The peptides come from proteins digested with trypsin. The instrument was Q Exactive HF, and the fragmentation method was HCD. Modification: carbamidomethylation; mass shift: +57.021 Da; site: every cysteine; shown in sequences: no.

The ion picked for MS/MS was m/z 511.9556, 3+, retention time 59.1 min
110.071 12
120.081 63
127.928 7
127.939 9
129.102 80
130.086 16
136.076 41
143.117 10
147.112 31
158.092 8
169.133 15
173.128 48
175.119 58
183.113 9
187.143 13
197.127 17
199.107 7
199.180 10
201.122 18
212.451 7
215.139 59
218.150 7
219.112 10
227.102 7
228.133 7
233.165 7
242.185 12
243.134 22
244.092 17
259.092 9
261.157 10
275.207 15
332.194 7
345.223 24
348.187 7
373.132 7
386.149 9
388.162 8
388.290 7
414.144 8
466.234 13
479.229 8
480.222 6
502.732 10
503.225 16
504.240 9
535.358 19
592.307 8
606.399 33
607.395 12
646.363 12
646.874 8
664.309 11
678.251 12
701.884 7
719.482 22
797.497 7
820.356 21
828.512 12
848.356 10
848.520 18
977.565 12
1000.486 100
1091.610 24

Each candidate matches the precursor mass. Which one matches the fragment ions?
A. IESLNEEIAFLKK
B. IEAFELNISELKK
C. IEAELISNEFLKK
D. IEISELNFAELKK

IESLNEEIAFLKK, option A. b and y ions that find a matching peak: 11 for A, 5 for B, 6 for C and 6 for D.

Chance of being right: 99%
Marked peaks:
* 120.081 = imm. F
* 129.102 = y1-H2O
* 130.086 = y1-NH3
* 147.112 = y1
* 215.139 = a2
* 243.134 = b2
* 275.207 = y2
* 332.194 = internal IAF
* 373.132 = internal NEE
* 388.290 = y3
* 535.358 = y4
* 606.399 = y5
* 646.363 = y11 2+
* 701.884 = y12-H2O 2+
* 719.482 = y6
* 848.520 = y7
* 977.565 = y8
* 1091.610 = y9